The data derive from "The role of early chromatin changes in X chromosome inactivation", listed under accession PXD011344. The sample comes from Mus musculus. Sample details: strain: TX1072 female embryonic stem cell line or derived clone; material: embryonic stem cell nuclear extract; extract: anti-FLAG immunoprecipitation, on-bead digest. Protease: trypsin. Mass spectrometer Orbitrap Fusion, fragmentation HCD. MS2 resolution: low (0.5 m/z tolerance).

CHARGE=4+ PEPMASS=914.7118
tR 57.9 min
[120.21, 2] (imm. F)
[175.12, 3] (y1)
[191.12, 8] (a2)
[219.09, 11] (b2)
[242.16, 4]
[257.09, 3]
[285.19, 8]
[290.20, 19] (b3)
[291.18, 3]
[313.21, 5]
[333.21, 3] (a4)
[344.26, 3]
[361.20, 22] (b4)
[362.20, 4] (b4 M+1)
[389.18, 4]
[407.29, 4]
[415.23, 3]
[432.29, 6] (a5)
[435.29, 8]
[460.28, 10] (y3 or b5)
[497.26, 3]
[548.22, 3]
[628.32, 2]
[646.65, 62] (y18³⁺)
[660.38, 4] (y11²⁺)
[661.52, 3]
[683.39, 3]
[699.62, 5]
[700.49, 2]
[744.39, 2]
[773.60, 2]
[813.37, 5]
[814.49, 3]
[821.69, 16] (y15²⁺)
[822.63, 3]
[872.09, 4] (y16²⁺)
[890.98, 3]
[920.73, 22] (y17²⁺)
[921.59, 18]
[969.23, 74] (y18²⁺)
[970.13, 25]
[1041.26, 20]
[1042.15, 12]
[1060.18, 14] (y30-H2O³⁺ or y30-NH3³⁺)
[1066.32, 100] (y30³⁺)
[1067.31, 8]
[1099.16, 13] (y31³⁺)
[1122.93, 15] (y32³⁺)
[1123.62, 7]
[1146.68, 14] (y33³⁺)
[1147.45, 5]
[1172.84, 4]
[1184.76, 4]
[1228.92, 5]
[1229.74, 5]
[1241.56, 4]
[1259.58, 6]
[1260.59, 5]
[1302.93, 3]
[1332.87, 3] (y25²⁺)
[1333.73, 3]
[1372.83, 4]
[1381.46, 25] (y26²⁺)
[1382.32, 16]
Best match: AFAAVPTVHPPENSATQPPTPGPAASPEQLSFRER at M+1
Assignment confidence: 65%
Lower-ranked matches: AFAAVPTVHPPEN[Deamidated]SATQPPTPGPAASPEQLSFRER, 10%; AFAAVPTVHPPENSATQ[Deamidated]PPTPGPAASPEQLSFRER, 5%
Protein: Protein scribble homolog (Scrib, Q80U72)
Protein positions: 1334-1368